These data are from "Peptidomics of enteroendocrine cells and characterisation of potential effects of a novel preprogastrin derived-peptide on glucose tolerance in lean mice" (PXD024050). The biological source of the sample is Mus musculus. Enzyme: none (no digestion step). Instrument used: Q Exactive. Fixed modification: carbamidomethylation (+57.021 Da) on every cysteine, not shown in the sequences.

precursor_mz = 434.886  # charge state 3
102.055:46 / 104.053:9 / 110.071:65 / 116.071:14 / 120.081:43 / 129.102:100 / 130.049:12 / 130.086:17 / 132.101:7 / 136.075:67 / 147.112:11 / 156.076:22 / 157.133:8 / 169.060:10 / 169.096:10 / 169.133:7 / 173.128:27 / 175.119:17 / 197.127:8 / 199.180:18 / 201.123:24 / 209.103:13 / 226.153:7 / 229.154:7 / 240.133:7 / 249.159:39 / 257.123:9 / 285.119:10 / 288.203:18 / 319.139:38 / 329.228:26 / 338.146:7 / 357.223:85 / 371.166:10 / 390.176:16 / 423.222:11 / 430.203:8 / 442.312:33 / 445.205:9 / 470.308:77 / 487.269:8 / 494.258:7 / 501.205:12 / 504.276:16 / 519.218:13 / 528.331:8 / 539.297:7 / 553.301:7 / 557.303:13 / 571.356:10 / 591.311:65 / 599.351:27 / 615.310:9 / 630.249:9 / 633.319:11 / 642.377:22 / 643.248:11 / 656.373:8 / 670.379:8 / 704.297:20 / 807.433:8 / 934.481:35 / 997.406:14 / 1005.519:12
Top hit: RSLLEGQEAHY
Certainty: 99%
Elemental formula: C56H87N17O19
Calculated monoisotopic mass: 1301.6364 Da
Explained intensity: 42%
Bonds covered: 7 of 10
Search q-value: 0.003
Protein: Keratin, type I cytoskeletal 19 (Krt19, P19001)
Position in protein: 384-394
Taxon: Mus musculus
Observed mass: 1301.636 Da
Identified fragments: 319.139 = y2+, 390.176 = y3+, 519.218 = y4+, 704.297 = y6+, 357.223 = b3+, 470.308 = b4+, 599.351 = b5+, 656.373 = b6+, 501.205 = y4-H2O+, 630.249 = y5-NH3+, 329.228 = a3+, 442.312 = a4+, 571.356 = a5+, 338.146 = int EAH, 102.055 = imm(E), 110.071 = imm(H), 136.075 = imm(Y)